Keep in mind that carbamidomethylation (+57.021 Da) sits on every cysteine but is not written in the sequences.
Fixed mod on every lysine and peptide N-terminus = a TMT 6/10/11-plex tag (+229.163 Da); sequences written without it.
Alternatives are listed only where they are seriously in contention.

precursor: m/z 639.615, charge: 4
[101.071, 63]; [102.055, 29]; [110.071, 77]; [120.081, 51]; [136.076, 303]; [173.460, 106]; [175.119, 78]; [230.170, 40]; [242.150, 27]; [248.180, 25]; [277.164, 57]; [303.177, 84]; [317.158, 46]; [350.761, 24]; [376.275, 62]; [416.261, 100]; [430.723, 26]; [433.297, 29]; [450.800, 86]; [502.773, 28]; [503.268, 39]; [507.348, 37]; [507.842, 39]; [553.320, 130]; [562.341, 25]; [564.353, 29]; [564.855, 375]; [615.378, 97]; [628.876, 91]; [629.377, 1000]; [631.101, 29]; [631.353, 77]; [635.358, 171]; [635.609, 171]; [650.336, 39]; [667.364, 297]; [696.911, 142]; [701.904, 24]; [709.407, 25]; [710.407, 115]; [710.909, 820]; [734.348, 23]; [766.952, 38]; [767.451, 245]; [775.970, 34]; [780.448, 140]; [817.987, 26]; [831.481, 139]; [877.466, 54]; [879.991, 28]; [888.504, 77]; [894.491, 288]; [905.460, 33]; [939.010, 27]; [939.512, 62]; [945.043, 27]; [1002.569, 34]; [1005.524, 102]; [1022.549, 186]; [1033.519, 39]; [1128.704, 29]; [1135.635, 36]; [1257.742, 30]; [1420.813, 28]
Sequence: KLAELDEYLQNLNHIQR [0.99]
Mods: only the fixed ones
Molecular formula: C108[13C]8H189N29[15N]2O33
Calculated mass: 2554.4273 Da
Protein match: Cytoplasmic dynein 2 heavy chain 1 (DYNC2H1, Q8NCM8)
Position in protein: 1331-1347
Species: Homo sapiens
Residues the ladder does not order: K1-L2, A3-E4, L5-D6
Identified fragments: 101.071 [Q immonium] | 102.055 [E immonium] | 110.071 [H immonium] | 136.076 [Y immonium] | 175.119 [y1] | 230.170 [tag ion] | 242.150 [int LQ] | 277.164 [y4++] | 303.177 [y2] | 350.761 [b2++] | 416.261 [y3] | 450.800 [b4++] | 503.268 [y8-NH3++] | 553.320 [y4] | 564.855 [b6++] | 629.377 [b7++] | 635.358 [prec-NH3++++] | 635.609 [prec-NH3++++ isotope] | 650.336 [y5-NH3] | 667.364 [y5] | 701.904 [b8-H2O++] | 710.909 [b8++] | 767.451 [b9++] | 780.448 [y6] | 831.481 [b10++] | 877.466 [y7-NH3] | 879.991 [b11-NH3++] | 888.504 [b11++] | 894.491 [y7] | 945.043 [b12++] | 1005.524 [y8-NH3] | 1022.549 [y8] | 1128.704 [b6] | 1135.635 [y9] | 1257.742 [b7] | 1420.813 [b8]

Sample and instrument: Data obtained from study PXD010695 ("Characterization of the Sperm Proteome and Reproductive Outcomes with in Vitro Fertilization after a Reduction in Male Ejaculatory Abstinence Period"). The specimen is from Homo sapiens. Protease: trypsin. Fragmentation by HCD; spectra measured on Orbitrap Fusion.